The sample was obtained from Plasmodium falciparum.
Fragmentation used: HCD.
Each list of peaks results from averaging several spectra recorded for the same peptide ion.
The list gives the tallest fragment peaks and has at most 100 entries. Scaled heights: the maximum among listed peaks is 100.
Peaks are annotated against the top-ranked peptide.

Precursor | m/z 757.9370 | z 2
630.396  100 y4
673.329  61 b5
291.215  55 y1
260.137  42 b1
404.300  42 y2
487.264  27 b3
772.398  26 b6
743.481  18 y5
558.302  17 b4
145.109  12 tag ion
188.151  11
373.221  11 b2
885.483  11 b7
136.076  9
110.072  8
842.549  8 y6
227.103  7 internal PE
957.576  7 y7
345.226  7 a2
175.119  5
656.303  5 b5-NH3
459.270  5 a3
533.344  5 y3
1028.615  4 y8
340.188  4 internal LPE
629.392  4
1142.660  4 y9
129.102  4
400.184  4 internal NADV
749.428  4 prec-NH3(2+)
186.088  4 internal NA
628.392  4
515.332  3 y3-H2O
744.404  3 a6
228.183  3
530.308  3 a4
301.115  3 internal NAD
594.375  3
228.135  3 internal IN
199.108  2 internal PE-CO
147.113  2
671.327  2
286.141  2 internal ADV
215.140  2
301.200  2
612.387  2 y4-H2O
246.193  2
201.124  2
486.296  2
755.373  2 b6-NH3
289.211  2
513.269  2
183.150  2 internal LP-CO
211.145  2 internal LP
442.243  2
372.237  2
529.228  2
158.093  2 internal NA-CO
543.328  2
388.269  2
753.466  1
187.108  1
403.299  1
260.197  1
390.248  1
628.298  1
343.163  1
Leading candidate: (+144.10)-DINADVLPEIK(+144.10)
Conf.: almost certain
Molecular formula: C62[13C]6H115N15[15N]2O21; Calculated monoisotopic mass: 1513.8595 Da; Residues the ladder does not order: none